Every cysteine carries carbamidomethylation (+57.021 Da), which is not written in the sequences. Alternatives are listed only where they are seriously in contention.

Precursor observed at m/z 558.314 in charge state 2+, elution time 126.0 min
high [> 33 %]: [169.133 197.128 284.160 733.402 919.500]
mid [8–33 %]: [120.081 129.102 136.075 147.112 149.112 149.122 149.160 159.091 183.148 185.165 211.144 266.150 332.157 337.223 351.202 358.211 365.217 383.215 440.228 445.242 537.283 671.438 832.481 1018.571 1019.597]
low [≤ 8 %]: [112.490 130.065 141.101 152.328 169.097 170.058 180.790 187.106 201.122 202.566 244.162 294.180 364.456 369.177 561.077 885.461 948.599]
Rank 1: PVSVPVWGFK
P(correct): 99%
PTMs: none
Intensity explained: 66%
From protein: Proline-rich AKT1 substrate 1 (AKT1S1, Q96B36)
Location: 185-194
Species: Homo sapiens
Neutral mass: 1114.613 Da
Cleavage: one end was not made by the enzyme
Order taken from the database: P5-V6
Ions assigned: 169.133 is a2 | 733.402 is y6 | 919.500 is y8 | 197.128 is b2 | 284.160 is b3 | 537.283 is y4 | 1018.571 is y9 | 266.150 is b3-H2O | 351.202 is y3 | 129.102 is y1-H2O | 120.081 is immonium F | 365.217 is b4-H2O | 159.091 is immonium W | 147.112 is y1 | 440.228 is internal-PVWG | 187.106 is internal-VS | 169.097 is internal-VS-H2O | 294.180 is y2

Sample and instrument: Material from Homo sapiens was analysed. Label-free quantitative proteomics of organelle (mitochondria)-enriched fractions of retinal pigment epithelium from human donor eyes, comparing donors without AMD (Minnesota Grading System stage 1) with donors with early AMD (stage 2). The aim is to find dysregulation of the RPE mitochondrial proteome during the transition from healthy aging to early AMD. The proteins were cleaved with trypsin. Spectra from Orbitrap Fusion Lumos.